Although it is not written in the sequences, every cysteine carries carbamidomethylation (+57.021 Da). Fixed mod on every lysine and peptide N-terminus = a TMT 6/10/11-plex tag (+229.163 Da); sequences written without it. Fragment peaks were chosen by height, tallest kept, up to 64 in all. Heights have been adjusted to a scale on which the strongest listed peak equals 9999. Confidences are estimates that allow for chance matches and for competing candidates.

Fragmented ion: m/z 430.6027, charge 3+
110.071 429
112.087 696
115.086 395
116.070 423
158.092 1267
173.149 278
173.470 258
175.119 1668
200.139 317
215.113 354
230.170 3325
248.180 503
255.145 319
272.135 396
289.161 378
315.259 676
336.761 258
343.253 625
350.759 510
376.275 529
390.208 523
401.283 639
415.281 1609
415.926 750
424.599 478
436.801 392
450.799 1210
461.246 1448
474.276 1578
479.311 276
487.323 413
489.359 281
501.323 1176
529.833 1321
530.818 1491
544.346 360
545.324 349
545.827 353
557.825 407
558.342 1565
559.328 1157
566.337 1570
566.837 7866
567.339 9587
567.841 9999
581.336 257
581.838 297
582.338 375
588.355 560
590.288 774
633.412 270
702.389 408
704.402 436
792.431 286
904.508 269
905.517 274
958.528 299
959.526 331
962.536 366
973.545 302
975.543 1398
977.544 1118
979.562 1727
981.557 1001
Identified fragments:
- y1 +R, 175.12
- y3 +GG, 289.16
- y4 +T, 390.21
- y5 +A, 461.25
- y6 +E, 590.29
- y7++ +K, 474.28
- b1 +I, 343.25
- b2++ +K, 350.76
- b3++ +E, 415.28
- b4++ +A, 450.80
- b5++ +T, 501.32
- b6++ +G, 529.83
- b7++ +G, 558.34
- y1-NH3, 158.09
- y2-NH3, 215.11
- y3-NH3, 272.14
- a1, 315.26
- parent-H2O+++, 424.60
- immonium R-NH3, 112.09
- whole tag, 230.17
Ranking: {"IKEATGGR": 0.99}
Formula: C50[13C]8H102N14[15N]2O16; Mass error: -0.5 ppm; Matched intensity: 30%; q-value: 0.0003; Taxon: Chaetomium thermophilum

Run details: Organism(s): Thermochaetoides thermophila. Protein cleavage by trypsin. For these measurements the instrument was Q Exactive Plus and fragmentation was done by HCD.